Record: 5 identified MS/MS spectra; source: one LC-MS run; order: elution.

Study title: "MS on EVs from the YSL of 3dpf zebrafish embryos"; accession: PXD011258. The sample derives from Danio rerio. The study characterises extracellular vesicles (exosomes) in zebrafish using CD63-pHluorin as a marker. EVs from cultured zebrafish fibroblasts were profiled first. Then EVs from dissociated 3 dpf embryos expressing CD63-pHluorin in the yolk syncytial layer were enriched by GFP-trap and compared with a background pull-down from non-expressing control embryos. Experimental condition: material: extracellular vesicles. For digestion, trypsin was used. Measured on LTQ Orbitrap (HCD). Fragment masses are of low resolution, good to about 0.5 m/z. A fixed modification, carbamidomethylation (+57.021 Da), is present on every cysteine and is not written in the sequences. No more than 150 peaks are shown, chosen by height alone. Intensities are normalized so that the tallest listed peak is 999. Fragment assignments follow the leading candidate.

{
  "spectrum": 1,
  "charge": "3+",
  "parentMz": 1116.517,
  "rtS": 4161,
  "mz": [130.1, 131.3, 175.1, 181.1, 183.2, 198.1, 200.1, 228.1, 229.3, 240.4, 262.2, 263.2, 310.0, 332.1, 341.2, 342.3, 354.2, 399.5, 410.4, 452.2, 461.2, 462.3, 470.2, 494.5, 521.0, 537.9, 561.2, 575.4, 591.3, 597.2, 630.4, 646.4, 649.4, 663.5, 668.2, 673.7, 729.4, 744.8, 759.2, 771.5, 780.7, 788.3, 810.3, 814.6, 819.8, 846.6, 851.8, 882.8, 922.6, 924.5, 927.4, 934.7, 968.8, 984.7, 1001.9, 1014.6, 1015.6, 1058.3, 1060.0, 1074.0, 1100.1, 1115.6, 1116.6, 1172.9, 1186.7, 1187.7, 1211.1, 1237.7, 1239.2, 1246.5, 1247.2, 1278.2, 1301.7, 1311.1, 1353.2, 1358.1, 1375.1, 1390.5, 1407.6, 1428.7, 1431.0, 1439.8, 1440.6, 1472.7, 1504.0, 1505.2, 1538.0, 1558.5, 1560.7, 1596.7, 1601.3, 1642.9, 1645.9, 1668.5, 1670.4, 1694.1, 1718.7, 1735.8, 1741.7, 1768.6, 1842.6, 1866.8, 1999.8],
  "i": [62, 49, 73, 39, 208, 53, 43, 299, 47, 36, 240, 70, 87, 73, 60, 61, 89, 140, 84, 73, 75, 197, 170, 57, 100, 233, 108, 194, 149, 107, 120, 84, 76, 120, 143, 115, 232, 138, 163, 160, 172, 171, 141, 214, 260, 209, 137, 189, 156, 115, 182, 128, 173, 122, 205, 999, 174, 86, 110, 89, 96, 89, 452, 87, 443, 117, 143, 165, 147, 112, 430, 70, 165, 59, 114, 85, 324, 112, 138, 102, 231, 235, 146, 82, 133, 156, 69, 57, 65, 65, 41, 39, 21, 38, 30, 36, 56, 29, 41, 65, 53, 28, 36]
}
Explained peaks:
175.1 → y1 +R
262.2 → y2 +S
462.3 → y4 +AE
575.4 → y5 +L
646.4 → y6 +A
846.6 → y8 +SL
1014.6 → y10 +PA
1186.7 → y12 +GD
1001.9 → y19^2
1211.1 → y23^2
1246.5 → y24^2 +A
1375.1 → y26^2 +EQ
1439.8 → y27^2 +E
1504.0 → y28^2 +E
1560.7 → y29^2 +I
1074.0 → y30^3 +V
1645.9 → y31^2 +A
228.1 → b3 +GAV
341.2 → b4 +I
470.2 → b5 +E
927.4 → b9
1237.7 → y24-H2O^2
1301.7 → y25-H2O^2
1601.3 → y30-H2O^2
452.2 → b5-H2O
200.1 → a3
1428.7 → y14 or b14-H2O
1015.6 → y10+i
1187.7 → y12+i
Call: GAVIEEEQASDTDTKDTENQGDPASLALAESR - 99%
Bonds covered: 17 of 31 | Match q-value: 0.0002 | From protein: alpha-1,2-Mannosidase (man1b1b, A5WWD5) | Species: Danio rerio | Measured neutral mass: 3346.529 Da

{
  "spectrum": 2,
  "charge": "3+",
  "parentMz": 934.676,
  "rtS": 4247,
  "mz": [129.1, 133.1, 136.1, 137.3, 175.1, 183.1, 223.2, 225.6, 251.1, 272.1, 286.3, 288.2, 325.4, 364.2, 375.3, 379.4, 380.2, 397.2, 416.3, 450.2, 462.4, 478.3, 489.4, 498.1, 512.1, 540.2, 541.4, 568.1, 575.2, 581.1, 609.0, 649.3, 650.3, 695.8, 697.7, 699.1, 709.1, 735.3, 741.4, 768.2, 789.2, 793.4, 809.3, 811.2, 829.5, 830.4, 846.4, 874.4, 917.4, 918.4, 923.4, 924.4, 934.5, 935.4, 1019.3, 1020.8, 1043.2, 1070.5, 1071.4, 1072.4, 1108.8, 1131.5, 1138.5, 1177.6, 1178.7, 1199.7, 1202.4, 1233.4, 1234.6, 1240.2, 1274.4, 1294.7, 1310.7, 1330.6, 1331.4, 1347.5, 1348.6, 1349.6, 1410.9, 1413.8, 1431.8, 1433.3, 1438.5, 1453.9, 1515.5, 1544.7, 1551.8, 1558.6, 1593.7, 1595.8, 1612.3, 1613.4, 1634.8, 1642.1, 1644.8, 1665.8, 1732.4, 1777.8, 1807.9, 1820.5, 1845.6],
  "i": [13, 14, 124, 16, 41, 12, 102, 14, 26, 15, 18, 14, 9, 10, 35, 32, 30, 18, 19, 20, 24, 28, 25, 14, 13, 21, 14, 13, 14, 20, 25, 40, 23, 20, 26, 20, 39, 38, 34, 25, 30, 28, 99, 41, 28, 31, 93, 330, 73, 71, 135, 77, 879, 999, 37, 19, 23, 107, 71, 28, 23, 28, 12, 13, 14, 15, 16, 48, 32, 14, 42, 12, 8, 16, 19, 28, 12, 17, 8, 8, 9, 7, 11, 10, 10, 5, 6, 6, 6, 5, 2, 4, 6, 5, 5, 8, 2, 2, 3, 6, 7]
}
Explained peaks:
175.1 → y1 +R
288.2 → y2 +I
375.3 → y3 +S
489.4 → y4 +N
649.3 → y5 +C
809.3 → y6 +C
923.4 → y7 +N
462.4 → y7^2
1070.5 → y8 +F
1233.4 → y9 +Y
1347.5 → y10 +N
251.1 → b2 +SY
540.2 → b4 +EC
829.5 → b7 +SSD
1330.6 → y10-NH3
811.2 → b7-H2O
1274.4 → b11-H2O
223.2 → a2
512.1 → a4
136.1 → imm Y
924.4 → y7+i
1071.4 → y8+i
1234.6 → y9+i
1348.6 → y10+i
Call: SYECSSDCSDTYNYFNCCNSIR - 99%
Bonds covered: 13 of 21 | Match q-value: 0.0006 | From protein: Crystallin, gamma MX,-like 2 (crygmxl2, Q4VBU2) | Species: Danio rerio | Measured neutral mass: 2801.006 Da

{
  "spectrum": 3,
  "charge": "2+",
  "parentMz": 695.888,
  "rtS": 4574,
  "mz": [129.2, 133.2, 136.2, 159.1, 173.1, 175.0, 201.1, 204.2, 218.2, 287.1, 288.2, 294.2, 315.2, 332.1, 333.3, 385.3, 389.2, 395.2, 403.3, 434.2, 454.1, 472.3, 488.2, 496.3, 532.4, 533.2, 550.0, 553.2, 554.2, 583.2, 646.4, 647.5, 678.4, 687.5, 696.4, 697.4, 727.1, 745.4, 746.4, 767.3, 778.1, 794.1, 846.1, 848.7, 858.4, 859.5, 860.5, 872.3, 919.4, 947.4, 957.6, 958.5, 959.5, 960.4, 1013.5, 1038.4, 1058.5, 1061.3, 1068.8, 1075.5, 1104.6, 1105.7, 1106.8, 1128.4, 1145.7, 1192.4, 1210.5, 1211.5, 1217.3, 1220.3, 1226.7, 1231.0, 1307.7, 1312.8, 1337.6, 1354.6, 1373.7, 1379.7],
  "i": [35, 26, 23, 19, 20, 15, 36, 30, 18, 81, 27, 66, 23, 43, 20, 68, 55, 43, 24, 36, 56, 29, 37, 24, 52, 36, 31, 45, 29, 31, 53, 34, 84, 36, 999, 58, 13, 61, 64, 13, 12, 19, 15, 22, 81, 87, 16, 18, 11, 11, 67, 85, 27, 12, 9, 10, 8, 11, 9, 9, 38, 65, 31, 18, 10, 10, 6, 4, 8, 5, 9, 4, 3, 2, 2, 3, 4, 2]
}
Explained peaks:
204.2 → y2 +GK
332.1 → y3 +Q
532.4 → y5 +SI
646.4 → y6 +N
745.4 → y7 +V
858.4 → y8 +L
957.6 → y9 +V
1104.6 → y10 +F
159.1 → b2 +TG
287.1 → b3 +Q
434.2 → b4 +F
859.5 → b8
129.2 → y1-H2O
315.2 → y3-NH3
1226.7 → b12-H2O
860.5 → b8+i
Call: TGQFVLVNSIQGK - 99%
Bonds covered: 9 of 12 | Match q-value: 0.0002 | From protein: Dehydrogenase/reductase SDR family member 7C-A (dhrs7ca, A8E5C5) | Species: Danio rerio | Measured neutral mass: 1389.761 Da

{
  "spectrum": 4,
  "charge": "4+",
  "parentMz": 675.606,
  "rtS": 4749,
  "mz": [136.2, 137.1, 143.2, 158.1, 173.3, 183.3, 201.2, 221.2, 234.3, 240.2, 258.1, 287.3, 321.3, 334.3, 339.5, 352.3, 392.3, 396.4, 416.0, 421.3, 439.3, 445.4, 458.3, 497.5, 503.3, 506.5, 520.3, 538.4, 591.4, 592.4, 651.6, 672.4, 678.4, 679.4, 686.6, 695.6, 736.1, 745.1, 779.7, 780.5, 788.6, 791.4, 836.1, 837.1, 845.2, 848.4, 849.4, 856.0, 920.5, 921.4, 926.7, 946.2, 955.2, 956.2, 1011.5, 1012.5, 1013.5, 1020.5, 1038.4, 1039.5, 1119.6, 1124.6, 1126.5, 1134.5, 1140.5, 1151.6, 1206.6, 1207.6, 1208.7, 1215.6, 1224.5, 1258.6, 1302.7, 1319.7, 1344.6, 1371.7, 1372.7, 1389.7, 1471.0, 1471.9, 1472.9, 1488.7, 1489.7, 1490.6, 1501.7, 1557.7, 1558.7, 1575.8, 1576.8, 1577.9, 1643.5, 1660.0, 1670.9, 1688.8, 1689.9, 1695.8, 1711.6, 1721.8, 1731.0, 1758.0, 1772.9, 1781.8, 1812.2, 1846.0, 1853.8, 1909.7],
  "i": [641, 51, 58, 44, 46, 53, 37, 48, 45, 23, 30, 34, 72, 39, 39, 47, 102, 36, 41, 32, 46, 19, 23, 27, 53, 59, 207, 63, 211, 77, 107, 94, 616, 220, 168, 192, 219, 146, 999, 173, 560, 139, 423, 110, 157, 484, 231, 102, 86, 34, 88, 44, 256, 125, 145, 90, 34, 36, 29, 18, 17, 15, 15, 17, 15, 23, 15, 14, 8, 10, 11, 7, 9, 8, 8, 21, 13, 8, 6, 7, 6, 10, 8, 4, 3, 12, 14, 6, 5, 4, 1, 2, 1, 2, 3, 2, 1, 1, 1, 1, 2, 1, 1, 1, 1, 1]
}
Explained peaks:
234.3 → y2 +SK
321.3 → y3 +S
392.3 → y4 +A
520.3 → y5 +Q
591.4 → y6 +A
678.4 → y7 +S
791.4 → y8 +L
396.4 → y8^2
848.4 → y9 +G
1011.5 → y10 +Y
506.5 → y10^2
352.3 → b3 +ITH
439.3 → b4 +S
538.4 → b5 +V
695.6 → b13^2
745.1 → b14^2 +V
1575.8 → b15 +S
788.6 → b15^2
845.2 → b16^2 +L
926.7 → b17^2 +Y
955.2 → b18^2 +G
503.3 → y5-NH3
334.3 → b3-H2O
421.3 → b4-H2O
1371.7 → b13-H2O
686.6 → b13-H2O^2
736.1 → b14-H2O^2
779.7 → b15-H2O^2
836.1 → b16-H2O^2
946.2 → b18-H2O^2
136.2 → imm Y
592.4 → y6+i
679.4 → y7+i
849.4 → y9+i
1012.5 → y10+i
1576.8 → b15+i
Call: ITHSVLAIDHQSSVSLYGLSAQASSK - 99%
Bonds covered: 15 of 25 | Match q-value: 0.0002 | From protein: Apolipoprotein Bb, tandem duplicate 1 isoform X1 (apobb.1, A0A8M2B7H0) | Species: Danio rerio | Measured neutral mass: 2698.395 Da

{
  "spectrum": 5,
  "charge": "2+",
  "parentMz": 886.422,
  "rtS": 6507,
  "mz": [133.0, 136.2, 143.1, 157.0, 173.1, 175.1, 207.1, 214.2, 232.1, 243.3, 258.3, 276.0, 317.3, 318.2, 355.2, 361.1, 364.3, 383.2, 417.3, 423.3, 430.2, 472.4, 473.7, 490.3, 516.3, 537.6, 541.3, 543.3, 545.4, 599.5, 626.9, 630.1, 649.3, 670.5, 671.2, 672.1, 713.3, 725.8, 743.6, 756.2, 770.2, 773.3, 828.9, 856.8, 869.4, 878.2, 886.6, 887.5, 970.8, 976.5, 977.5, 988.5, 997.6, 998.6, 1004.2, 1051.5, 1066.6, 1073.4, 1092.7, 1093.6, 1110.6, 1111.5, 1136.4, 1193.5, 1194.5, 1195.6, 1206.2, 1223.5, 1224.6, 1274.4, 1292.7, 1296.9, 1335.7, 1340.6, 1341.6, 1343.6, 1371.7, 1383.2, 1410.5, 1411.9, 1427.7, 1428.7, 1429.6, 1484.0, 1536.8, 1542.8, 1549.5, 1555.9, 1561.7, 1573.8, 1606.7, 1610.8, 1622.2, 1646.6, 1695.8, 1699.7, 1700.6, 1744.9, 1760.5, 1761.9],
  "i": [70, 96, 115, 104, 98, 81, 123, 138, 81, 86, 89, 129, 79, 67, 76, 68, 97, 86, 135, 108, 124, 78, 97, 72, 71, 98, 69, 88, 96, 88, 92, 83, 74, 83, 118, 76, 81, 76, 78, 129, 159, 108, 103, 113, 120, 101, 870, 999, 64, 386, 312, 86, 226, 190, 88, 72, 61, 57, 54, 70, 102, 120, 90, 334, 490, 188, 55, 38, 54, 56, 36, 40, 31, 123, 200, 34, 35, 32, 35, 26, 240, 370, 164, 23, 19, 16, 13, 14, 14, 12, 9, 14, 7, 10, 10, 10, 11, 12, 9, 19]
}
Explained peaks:
423.3 → y3 +FTR
649.3 → y5 +LL
976.5 → y8 +PDD
1136.4 → y9 +C
1193.5 → y10 +G
1340.6 → y11 +F
1427.7 → y12 +S
232.1 → b3 +SSG
157.0 → b2-H2O
214.2 → b3-H2O
317.3 → a4
175.1 → b2 or y1
Call: SSGISFGCPDDLLFTR - 99%
Bonds covered: 8 of 15 | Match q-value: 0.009 | From protein: Laminin subunit alpha-5 isoform X1 (lama5, A0AC58IIP2) | Species: Danio rerio | Measured neutral mass: 1770.829 Da